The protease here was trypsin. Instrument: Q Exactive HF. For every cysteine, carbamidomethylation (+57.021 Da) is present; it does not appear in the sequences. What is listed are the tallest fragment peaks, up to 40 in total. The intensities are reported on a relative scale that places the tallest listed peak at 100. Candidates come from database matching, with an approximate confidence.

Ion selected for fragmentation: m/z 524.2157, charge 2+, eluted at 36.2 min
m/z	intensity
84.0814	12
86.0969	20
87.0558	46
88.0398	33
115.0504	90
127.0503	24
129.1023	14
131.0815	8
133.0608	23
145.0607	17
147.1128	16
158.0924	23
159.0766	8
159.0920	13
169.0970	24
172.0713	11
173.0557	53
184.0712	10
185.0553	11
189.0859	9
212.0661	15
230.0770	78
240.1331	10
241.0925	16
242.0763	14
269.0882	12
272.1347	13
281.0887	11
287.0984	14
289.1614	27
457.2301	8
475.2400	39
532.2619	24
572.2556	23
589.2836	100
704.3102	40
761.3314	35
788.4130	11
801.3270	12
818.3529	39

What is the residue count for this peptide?
Residue count: 11.

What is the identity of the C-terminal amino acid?
Asparagine, symbol N.

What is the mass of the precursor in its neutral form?
In daltons, 1046.417, from (m/z − 1.00728) × 2.

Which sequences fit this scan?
{"GGDGGDGGWRN": 0.99}

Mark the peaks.
133.0608 → y1 +N
289.1614 → y2 +R
475.2400 → y3 +W
532.2619 → y4 +G
589.2836 → y5 +G
704.3102 → y6 +D
761.3314 → y7 +G
818.3529 → y8 +G
115.0504 → b2 +GG
230.0770 → b3 +D
287.0984 → b4 +G
272.1347 → y2-NH3
457.2301 → y3-H2O
572.2556 → y5-NH3
801.3270 → y8-NH3
212.0661 → b3-H2O
269.0882 → b4-H2O
87.0558 → a2
145.0607 → internal GD-CO
173.0557 → internal GD
88.0398 → immonium D
159.0920 → immonium W

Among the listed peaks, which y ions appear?
y1, y2, y3, y4, y5, y6, y7 and y8.

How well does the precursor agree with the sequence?
Error +0.3 ppm vs. calculated m/z 524.2156.